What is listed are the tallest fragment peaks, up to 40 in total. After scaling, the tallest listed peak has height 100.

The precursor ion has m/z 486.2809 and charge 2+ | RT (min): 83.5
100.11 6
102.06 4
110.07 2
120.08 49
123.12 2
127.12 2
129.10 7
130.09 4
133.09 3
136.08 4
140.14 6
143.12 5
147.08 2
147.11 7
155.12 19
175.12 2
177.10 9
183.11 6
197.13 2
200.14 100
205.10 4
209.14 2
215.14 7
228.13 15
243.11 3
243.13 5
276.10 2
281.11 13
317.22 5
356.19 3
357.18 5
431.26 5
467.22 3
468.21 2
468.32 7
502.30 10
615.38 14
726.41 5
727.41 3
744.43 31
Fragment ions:
147.11	y1 +K
317.22	y3 +GI
431.26	y4 +N
502.30	y5 +A
615.38	y6 +L
744.43	y7 +E
228.13	b2 +(cam)-GL
357.18	b3 +E
129.10	y1-H2O
130.09	y1-NH3
726.41	y7-H2O
200.14	a2
215.14	internal-LE-CO
243.11	internal-ANG
243.13	internal-LE
356.19	internal-LANG
102.06	imm(E)
Best candidate: (cam)-GLELANGIK
Confidence: likely

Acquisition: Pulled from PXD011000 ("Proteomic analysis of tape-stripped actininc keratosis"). The sample was taken from Homo sapiens. The study evaluates tape stripping of the stratum corneum as a non-invasive way to profile the skin proteome in actinic keratosis. Tape strips from lesional and normal skin of five patients were analysed by label-free LC-MS/MS, each in two technical replicate injections. The sample: material: skin stratum corneum (tape strip); clinical group: normal skin. Peptides were generated by digestion with trypsin. Instrument: Q Exactive (fragmentation by HCD).